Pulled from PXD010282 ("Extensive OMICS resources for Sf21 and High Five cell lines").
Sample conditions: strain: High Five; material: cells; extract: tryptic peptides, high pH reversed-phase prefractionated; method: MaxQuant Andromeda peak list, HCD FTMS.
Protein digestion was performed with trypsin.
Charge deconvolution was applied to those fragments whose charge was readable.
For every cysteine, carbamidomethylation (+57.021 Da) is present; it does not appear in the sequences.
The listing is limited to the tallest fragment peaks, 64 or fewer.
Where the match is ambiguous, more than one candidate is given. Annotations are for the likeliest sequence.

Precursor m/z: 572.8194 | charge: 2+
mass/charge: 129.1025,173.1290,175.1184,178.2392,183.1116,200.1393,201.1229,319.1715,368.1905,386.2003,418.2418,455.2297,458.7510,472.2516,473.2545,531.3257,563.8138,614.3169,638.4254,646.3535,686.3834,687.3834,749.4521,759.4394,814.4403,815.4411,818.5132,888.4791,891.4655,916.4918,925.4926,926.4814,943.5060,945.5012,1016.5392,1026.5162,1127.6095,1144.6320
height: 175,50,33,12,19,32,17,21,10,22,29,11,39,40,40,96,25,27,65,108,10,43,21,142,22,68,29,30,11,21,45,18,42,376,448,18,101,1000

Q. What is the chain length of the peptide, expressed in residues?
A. The peptide has 11 residues.

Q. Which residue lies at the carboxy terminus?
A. Arginine (R).

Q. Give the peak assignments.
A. {"175.12": "y1 +R", "319.17": "y3 +SG", "418.24": "y4 +V", "531.33": "y5 +I", "646.35": "y6 +D", "759.44": "y7 +L", "888.48": "y8 +E", "945.50": "y9 +G", "473.25": "y9^2+", "1016.54": "y10 +A", "200.14": "b2 +KA", "386.20": "b4 +GE", "614.32": "b6 +LD", "183.11": "b2-NH3", "368.19": "b4-H2O", "563.81": "precursor-H2O^2+", "1144.63": "precursor"}

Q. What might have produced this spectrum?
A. {"KAGELDIVSGR": "99%"}

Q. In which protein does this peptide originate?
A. Transcription initiation factor IIB (LOC118281854, A0A2H1W5H6, Spodoptera frugiperda), residues 237 to 247 (shared; other genes: 1).

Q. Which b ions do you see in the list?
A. b2, b4 and b6.

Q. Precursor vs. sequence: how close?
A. The theoretical m/z is 572.8197, which gives an error of -0.5 ppm.